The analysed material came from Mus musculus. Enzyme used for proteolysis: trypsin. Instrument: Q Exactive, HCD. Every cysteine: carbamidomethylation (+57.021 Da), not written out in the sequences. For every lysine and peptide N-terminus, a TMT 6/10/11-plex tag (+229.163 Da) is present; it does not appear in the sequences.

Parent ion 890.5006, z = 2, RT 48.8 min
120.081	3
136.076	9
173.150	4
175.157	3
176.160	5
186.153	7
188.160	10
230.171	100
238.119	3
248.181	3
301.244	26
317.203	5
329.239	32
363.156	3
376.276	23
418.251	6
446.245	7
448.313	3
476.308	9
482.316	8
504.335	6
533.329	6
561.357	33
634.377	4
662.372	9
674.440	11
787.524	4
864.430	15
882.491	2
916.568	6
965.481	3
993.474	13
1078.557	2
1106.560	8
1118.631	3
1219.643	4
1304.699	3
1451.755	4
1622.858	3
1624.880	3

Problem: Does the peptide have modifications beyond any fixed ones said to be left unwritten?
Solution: Negative.

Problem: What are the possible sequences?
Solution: VFGESDELIGQK
Assignment confidence: very high

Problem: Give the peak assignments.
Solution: {"376.28": "y1+ +K", "504.34": "y2+ +Q", "561.36": "y3+ +G", "674.44": "y4+ +I", "787.52": "y5+ +L", "916.57": "y6+ +E", "1118.63": "y8+ +SD", "1304.70": "y10+ +GE", "1451.76": "y11+ +F", "329.24": "b1+ +V", "476.31": "b2+ +F", "533.33": "b3+ +G", "662.37": "b4+ +E", "864.43": "b6+ +SD", "993.47": "b7+ +E", "1106.56": "b8+ +L", "1219.64": "b9+ +I", "301.24": "a1+", "448.31": "a2+", "634.38": "a4+", "965.48": "a7+", "1078.56": "a8+", "120.08": "F immonium", "230.17": "tag ion"}

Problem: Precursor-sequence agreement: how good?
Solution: Error in ppm: +2.6 (calculated m/z 890.4983).

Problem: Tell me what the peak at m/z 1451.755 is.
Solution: The annotation at m/z 1451.755 is y11+, which stands for the last 11 residues (FGESDELIGQK), charge 1+.

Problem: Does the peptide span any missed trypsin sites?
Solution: No, none.